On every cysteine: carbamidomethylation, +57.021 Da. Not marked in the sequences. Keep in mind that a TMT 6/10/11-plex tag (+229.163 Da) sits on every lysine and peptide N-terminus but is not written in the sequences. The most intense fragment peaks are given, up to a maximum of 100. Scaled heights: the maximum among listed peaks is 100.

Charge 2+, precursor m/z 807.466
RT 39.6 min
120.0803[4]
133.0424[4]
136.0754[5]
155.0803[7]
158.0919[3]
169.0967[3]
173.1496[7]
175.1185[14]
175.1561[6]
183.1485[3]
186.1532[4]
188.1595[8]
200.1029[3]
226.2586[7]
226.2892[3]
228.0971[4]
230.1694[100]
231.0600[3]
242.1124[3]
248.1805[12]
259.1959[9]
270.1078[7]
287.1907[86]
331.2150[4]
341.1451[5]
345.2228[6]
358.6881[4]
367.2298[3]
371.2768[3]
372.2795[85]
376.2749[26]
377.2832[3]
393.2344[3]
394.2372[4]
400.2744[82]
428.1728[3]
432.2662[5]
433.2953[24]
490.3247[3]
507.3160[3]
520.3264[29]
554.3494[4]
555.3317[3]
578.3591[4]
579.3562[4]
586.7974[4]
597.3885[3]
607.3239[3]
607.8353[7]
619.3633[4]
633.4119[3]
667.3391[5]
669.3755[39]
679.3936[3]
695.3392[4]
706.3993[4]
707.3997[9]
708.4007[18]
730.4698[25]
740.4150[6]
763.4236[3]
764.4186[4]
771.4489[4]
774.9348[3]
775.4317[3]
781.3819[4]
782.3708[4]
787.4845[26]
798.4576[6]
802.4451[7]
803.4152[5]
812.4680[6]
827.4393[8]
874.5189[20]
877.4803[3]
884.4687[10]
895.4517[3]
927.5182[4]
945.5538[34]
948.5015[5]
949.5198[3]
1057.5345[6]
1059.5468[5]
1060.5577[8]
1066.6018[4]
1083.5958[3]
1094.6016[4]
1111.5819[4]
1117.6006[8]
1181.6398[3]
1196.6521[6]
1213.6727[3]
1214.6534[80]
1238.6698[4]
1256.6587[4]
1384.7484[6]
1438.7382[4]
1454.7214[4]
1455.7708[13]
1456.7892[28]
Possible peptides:
1. GIPGDASGPLSGK [99%]
Modifications: only the fixed ones
Molecular formula: C65[13C]8H122N16[15N]2O22
Calculated mass: 1612.9190 Da
Share of listed intensity explained: 68%
Protein match: Cytoplasmic dynein 2 heavy chain 1 (DYNC2H1, Q8NCM8)
Observed mass: 1612.917 Da
Residues whose order the peaks leave open: none
Assigned peaks: 230.1694 tag ion, 287.1907 b1, 372.2795 a2, 400.2744 b2, 1214.6534 y11, 669.3755 b5, 945.5538 y8, 520.3264 y3, 787.4845 y6, 376.2749 y1, 730.4698 y5, 433.2953 y2, 874.5189 y7, 884.4687 b8, 259.1959 a1, 1117.6006 y10, 827.4393 b7, 270.1078 internal PGD, 607.8353 y11^2+, 155.0803 internal PG, 1196.6521 y11-18, 740.4150 b6, 798.4576 precursor-18^2+, 341.1451 internal PGDA, 1094.6016 b10, 1066.6018 a10, 554.3494 b4, 1181.6398 b11, 633.4119 y4, 242.1124 internal SGP

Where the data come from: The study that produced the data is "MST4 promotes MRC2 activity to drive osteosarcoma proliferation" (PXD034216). This one is from Homo sapiens. Experimental condition: strain: SaOS-2; material: osteosarcoma cells; tmt mix: MST4 overexpression and empty vector control, three replicates each. The protease here was trypsin. Instrument and fragmentation method: Orbitrap Fusion, HCD.